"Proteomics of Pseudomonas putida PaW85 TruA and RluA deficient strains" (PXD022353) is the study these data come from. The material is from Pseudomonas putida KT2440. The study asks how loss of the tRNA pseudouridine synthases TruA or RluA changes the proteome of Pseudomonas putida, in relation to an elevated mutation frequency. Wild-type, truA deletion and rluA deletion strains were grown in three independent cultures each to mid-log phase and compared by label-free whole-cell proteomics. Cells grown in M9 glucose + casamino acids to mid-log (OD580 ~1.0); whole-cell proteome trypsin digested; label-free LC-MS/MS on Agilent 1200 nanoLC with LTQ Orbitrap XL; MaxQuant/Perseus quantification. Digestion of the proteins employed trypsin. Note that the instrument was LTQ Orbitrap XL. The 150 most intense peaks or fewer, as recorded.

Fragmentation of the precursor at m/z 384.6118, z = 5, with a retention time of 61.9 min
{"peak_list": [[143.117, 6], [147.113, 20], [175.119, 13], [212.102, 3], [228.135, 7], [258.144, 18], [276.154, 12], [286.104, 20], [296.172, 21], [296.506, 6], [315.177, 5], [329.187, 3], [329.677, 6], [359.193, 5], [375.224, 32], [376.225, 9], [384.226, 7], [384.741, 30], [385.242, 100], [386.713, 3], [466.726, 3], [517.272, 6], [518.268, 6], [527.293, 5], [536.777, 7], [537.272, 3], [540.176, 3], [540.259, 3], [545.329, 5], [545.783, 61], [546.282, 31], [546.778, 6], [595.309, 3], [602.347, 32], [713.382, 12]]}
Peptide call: RHTKPNPMAGVQGGIVEK
Est. probability: 90%
Could also be: -
PTMs: none | Error: +1.0 ppm | Intensity explained: 52% | Bonds covered: 8 of 17 | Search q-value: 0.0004 | Source protein: Large ribosomal subunit protein uL24 (rplX, Q88QM4) | Protein positions: 43-60
Marked peaks:
147.113,y1
276.154,y2
375.224,y3
545.329,y5
602.347,y6
517.272,b9++
545.783,b10++
595.309,b11++
258.144,y2-H2O
713.382,y7-NH3
359.193,b6-NH3++
536.777,b10-H2O++
537.272,b10-NH3++
212.102,PN internal
228.135,VQ internal
376.225,y3 iso1
546.282,b10++ iso1